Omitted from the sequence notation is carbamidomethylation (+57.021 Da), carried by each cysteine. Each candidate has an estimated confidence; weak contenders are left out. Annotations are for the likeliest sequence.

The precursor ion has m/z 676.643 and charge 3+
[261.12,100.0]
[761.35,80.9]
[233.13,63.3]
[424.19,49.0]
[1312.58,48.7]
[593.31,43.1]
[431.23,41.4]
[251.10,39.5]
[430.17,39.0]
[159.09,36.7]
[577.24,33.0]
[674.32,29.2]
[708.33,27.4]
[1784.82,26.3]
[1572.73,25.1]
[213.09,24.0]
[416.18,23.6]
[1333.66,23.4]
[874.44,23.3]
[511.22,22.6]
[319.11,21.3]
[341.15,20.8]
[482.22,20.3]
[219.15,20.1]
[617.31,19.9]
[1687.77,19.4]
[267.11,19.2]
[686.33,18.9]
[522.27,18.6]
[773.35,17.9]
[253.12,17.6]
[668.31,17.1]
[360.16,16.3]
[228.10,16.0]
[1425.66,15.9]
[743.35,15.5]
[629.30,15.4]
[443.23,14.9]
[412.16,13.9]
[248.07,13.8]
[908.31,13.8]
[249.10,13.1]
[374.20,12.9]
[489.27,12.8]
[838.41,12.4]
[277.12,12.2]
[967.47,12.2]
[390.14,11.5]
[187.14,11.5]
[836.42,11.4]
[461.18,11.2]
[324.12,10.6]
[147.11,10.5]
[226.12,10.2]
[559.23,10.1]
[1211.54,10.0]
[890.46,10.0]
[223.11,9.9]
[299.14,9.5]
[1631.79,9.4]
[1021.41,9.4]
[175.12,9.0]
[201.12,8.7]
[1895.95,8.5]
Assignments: 175.12: y1, 324.12: b3-NH3, 341.15: b3, 360.16: internal PDF, 522.27: y4, 593.31: y5, 708.33: y6, 836.42: y7, 967.47: y8, 1211.54: y10, 1312.58: y11, 1425.66: y12, 1572.73: y13, 1687.77: y14, 1784.82: y15
ID: QDPDFITDEMKDAPSYR
Reliability: probable, 90%
Elemental formula: C87H130N22O32S | Bonds covered: 12 of 16 | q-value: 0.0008

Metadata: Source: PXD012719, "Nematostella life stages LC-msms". This one is from Nematostella vectensis. The digest was prepared with trypsin. Data acquired on Q Exactive. Multiply charged fragments may be listed at their singly charged m/z, since the data were charge-deconvoluted.